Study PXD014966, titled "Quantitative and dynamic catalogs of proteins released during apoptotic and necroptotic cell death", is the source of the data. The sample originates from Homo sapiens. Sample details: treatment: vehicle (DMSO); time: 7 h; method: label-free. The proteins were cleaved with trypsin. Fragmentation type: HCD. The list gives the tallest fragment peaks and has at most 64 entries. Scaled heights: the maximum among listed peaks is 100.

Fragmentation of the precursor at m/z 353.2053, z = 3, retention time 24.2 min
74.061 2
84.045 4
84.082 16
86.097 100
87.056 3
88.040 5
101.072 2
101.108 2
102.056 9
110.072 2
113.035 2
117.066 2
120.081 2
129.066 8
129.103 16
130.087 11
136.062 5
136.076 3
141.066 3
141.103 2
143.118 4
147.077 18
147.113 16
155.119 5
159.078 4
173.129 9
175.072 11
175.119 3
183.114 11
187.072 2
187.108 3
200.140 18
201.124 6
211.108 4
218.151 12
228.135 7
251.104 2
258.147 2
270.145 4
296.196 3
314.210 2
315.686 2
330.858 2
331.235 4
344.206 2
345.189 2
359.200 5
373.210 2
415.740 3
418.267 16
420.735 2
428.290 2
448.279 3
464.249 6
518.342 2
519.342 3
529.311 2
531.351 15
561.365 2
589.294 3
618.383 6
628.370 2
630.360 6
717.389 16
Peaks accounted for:
y_1 147.11
y_1++ 74.06
y_3 373.21
y_3++ 187.11
y_4 529.31
y_5 630.36
y_5++ 315.69
y_6 717.39
y_6++ 359.20
y_7++ 415.74
b_2 228.14
y_1-H2O 129.10
y_1-NH3 130.09
y_2-H2O 258.15
y_8-NH3++ 464.25
b_2-NH3 211.11
a_2 200.14
LS-CO internal 173.13
LS-H2O internal 183.11
LS internal 201.12
STR internal 345.19
immonium E-H2O 84.05
immonium K-NH3 84.08
immonium L/I 86.10
immonium N 87.06
immonium K 101.11
immonium E 102.06
Proposed sequence: LNLSTRPEK - 0.99
PTMs: none; Formula: C45H80N14O15; Calculated monoisotopic mass: 1056.5928 Da; Share of listed intensity explained: 63%; Backbone bonds with an ion: 6 of 8; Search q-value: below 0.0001; Source protein: Threonine--tRNA ligase 1, cytoplasmic (TARS1, P26639); Location: 496-504; Precursor neutral mass: 1056.594 Da